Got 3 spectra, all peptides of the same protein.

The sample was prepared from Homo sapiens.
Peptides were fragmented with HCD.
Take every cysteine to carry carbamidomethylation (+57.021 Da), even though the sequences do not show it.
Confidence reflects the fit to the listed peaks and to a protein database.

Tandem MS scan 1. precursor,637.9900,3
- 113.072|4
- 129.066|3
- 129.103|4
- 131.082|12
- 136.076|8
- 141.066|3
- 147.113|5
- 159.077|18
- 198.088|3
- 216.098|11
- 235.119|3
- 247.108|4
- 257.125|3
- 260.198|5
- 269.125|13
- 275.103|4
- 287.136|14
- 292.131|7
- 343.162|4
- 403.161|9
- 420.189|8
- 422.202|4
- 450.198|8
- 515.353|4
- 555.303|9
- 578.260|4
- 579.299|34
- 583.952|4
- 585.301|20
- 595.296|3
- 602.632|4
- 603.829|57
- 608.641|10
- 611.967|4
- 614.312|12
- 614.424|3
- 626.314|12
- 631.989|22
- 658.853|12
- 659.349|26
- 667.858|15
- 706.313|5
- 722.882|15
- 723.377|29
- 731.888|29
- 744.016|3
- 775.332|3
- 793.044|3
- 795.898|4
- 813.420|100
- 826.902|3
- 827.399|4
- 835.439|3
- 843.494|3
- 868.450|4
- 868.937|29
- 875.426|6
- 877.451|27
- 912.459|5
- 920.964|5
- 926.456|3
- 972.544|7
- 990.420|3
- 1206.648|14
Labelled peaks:
147.113,y1 +K
260.198,y2 +L
515.353,y5 +AAL
614.424,y6 +V
843.494,y8 +ND
972.544,y9 +E
555.303,y10^2 +H
1206.648,y11 +P
603.829,y11^2
667.858,y12^2 +Q
731.888,y13^2 +Q
813.420,y14^2 +Y
877.451,y15^2 +Q
585.301,y15^3
920.964,y16^2 +S
614.312,y16^3
159.077,b2 +AS
287.136,b3 +Q
450.198,b4 +Y
578.260,b5 +Q
706.313,b6 +Q
129.103,y1-18
658.853,y12-18^2
659.349,y12-17^2
722.882,y13-18^2
723.377,y13-17^2
868.450,y15-18^2
868.937,y15-17^2
912.459,y16-17^2
141.066,b2-18
269.125,b3-18
131.082,a2
422.202,a4
631.989,prec-18^3
198.088,SQ-18 internal
216.098,SQ internal
235.119,PH internal
257.125,QQ internal
292.131,QY internal
420.189,QYQ internal
136.076,imm. Y
Sequence: ASQYQQPHENDVAALLK
Est. probability: 0.99

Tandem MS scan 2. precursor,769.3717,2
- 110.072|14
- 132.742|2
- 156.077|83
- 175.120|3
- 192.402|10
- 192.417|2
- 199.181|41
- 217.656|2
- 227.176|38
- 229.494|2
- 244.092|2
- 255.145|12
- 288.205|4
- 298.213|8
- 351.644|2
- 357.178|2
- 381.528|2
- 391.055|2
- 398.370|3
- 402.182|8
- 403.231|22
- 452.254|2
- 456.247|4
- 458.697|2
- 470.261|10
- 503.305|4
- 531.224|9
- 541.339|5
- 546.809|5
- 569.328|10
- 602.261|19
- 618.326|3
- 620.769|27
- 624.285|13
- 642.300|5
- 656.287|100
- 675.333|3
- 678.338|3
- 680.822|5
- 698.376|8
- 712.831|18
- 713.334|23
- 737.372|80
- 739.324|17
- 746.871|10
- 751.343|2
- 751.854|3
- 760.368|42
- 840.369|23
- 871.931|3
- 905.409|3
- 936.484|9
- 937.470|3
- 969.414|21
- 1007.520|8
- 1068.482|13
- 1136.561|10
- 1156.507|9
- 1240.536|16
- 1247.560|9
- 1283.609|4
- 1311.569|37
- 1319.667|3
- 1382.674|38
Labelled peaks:
156.077,y1 +H
255.145,y2 +V
402.182,y3 +M[+15.9949]
531.224,y4 +E
602.261,y5 +A
739.324,y6 +H
840.369,y7 +T
969.414,y8 +E
1068.482,y9 +V
1240.536,y11 +GD
620.769,y11^2
1311.569,y12 +A
656.287,y12^2
712.831,y13^2 +L
227.176,b2 +IL
298.213,b3 +A
470.261,b5 +GD
569.328,b6 +V
698.376,b7 +E
936.484,b9 +TH
1007.520,b10 +A
1136.561,b11 +E
1283.609,b12 +M[+15.9949]
642.300,b12^2
1382.674,b13 +V
905.409,y8-64
624.285,y12-64^2
452.254,b5-18
199.181,a2
541.339,a6
737.372,prec-64^2
760.368,prec-18^2
244.092,AGD internal
357.178,LAGD internal
110.072,imm. H
713.334,y13^2 isotope
Sequence: ILAGDVETHAEM[+15.9949]VH
Est. probability: 0.99

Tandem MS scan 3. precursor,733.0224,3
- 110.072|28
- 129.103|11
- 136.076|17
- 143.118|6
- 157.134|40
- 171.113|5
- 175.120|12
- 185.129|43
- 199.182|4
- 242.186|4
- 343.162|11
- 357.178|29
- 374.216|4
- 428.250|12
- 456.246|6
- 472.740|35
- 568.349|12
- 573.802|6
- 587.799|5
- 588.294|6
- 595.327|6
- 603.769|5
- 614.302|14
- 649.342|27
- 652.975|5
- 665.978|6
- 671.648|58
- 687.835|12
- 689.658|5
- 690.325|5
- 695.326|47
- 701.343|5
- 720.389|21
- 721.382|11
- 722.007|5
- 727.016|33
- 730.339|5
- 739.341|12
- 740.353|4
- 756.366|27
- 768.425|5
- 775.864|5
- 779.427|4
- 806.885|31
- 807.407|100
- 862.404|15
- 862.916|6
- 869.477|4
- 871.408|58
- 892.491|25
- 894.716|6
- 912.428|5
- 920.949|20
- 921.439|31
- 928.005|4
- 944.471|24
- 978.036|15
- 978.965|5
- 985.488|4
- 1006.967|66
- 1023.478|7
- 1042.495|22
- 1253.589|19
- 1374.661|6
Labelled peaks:
175.120,y1 +R
374.216,y3 +AQ
649.342,y5 +FQ
720.389,y6 +A
807.407,y7 +S
944.471,y8 +H
472.740,y8^2
587.799,y10^2 +MV
1374.661,y12 +AE
687.835,y12^2
756.366,y13^2 +H
806.885,y14^2 +T
871.408,y15^2 +E
920.949,y16^2 +V
1006.967,y18^2 +GD
671.648,y18^3
1042.495,y19^2 +A
695.326,y19^3
185.129,b2 +LA
357.178,b4 +GD
456.246,b5 +V
1023.478,b10
1253.589,b12 +MV
739.341,b14^2 +HS
912.428,b17^2 +AFQ
862.404,y15-18^2
730.339,b14-18^2
157.134,a2
428.250,a5
727.016,prec-18^3
343.162,AGDV internal
110.072,imm. H
Sequence: LAGDVETHAEMVHSAFQAQR
Est. probability: 0.99

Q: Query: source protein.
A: Adenylyl cyclase-associated protein 2 (CAP2, P40123).

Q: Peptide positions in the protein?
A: ILAGDVETHAEMVH (66-79), LAGDVETHAEMVHSAFQAQR (67-86), ASQYQQPHENDVAALLK (92-108).

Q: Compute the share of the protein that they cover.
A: Out of 477 residues, 38; that is 8%.